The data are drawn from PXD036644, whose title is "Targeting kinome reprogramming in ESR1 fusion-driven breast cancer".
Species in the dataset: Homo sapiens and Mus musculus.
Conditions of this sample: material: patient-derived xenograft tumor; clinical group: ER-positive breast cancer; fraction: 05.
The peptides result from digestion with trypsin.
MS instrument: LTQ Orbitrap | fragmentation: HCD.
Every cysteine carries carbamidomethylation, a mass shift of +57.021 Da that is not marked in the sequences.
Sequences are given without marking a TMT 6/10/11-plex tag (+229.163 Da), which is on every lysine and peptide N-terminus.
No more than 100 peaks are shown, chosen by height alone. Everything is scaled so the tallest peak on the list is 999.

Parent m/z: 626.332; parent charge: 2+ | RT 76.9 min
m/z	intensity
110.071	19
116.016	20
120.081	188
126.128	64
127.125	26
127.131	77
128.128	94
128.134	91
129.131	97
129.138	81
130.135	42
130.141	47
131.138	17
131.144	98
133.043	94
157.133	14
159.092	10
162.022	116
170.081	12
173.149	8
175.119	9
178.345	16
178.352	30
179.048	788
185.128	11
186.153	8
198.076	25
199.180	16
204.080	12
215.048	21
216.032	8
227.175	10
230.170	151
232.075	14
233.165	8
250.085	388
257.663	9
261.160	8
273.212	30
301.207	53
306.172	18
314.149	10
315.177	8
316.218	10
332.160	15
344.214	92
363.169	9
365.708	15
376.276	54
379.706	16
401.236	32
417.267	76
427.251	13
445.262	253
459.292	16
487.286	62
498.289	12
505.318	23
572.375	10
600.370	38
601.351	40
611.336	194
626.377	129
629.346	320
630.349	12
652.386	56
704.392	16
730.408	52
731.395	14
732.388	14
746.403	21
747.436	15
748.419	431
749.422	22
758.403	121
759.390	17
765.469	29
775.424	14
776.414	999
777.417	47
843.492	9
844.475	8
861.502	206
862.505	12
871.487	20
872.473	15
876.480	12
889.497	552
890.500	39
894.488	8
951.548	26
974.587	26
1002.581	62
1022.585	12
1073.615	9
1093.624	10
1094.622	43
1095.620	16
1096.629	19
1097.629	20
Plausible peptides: {"NTPSFLIAC": 0.99}
Modifications: only the fixed ones | Molecular formula: C53[13C]4H91N12[15N]O16S | Calculated monoisotopic mass: 1250.6532 Da | Matched intensity: 83% | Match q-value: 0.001 | From protein: Signal recognition particle receptor subunit beta (SRPRB, Q9Y5M8) | Protein's organism: Homo sapiens | Termini: one end was not made by the enzyme | Order not fixed by the main ion series: P3-S4
Matched peaks: 120.081 -> immonium F, 126.128 -> reporter ion, 127.125 -> reporter ion, 127.131 -> reporter ion, 128.128 -> reporter ion, 128.134 -> reporter ion, 129.131 -> reporter ion, 129.138 -> reporter ion, 130.135 -> reporter ion, 130.141 -> reporter ion, 131.138 -> reporter ion, 131.144 -> reporter ion, 133.043 -> immonium C(cam), 157.133 -> internal IA-CO, 179.048 -> y(1), 185.128 -> internal IA, 199.180 -> internal LI-CO, 227.175 -> internal LI, 230.170 -> tag ion, 232.075 -> y(2)-H2O, 233.165 -> internal FL-CO, 250.085 -> y(2), 261.160 -> internal FL, 314.149 -> internal PSF-H2O, 316.218 -> a(1), 332.160 -> internal PSF, 344.214 -> b(1), 363.169 -> y(3), 417.267 -> a(2), 427.251 -> b(2)-H2O, 445.262 -> b(2), 601.351 -> a(4), 611.336 -> b(4)-H2O, 629.346 -> b(4), 630.349 -> b(4) isotope, 748.419 -> a(5), 749.422 -> a(5) isotope, 758.403 -> b(5)-H2O, 759.390 -> b(5)-NH3, 776.414 -> b(5), 777.417 -> b(5) isotope, 861.502 -> a(6), 862.505 -> a(6) isotope, 871.487 -> b(6)-H2O, 872.473 -> b(6)-NH3, 889.497 -> b(6), 890.500 -> b(6) isotope, 974.587 -> a(7), 1002.581 -> b(7), 1073.615 -> b(8)